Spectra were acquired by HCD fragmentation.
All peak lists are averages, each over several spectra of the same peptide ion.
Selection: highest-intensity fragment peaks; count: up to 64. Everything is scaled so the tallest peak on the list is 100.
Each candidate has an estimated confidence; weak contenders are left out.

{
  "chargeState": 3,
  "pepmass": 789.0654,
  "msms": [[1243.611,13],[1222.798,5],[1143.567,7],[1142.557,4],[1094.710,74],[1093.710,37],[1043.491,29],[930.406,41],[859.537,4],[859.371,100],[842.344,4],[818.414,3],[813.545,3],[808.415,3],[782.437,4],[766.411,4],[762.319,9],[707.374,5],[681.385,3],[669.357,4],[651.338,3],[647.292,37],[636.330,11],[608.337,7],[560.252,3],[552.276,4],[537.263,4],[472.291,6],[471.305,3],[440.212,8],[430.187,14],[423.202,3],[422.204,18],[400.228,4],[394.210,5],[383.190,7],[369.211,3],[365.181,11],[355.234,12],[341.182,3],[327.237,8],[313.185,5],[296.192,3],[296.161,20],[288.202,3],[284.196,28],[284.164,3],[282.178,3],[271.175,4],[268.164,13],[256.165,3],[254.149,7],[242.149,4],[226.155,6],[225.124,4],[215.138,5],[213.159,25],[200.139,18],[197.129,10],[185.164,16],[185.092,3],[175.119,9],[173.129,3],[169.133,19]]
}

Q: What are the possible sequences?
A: Q[Gln->pyro-Glu]IASGPVATGGSITVLAPDSC[Carbamidomethyl]QPR
How sure: almost certain

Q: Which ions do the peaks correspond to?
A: 859.371 y7 | 930.406 y8 | 647.292 y5 | 1043.491 y9 | 284.196 internal VLA | 213.159 internal VL | 296.161 b3 | 422.204 b5-18 | 185.164 internal VL-28 | 430.187 y7^2+ | 1243.611 y11 | 268.164 a3 | 636.330 b7 | 365.181 b4-18 | 197.129 a2 | 762.319 y6 | 175.119 y1 | 440.212 b5 | 608.337 a7 | 254.149 internal GPV | 383.190 b4 | 215.138 internal IT | 707.374 b8 | 225.124 b2 | 400.228 y3 | 842.344 y7-17 | 1142.557 y10 | 537.263 b6 | 282.178 internal LAP | 369.211 internal PVAT | 341.182 internal SGPV | 423.202 b5-18 isotope | 808.415 b9 | 560.252 y4

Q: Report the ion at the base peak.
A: The peak at m/z 859.371 belongs to y7, i.e. the last 7 residues (PDSCQPR), charge 1+.

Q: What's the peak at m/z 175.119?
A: m/z 175.119 is due to y1, that is, the last residue (R), charge 1+.

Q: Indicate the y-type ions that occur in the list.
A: y1, y3, y4, y5, y6, y7, y8, y9, y10 and y11.

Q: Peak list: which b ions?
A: b2, b3, b4, b5, b6, b7, b8 and b9.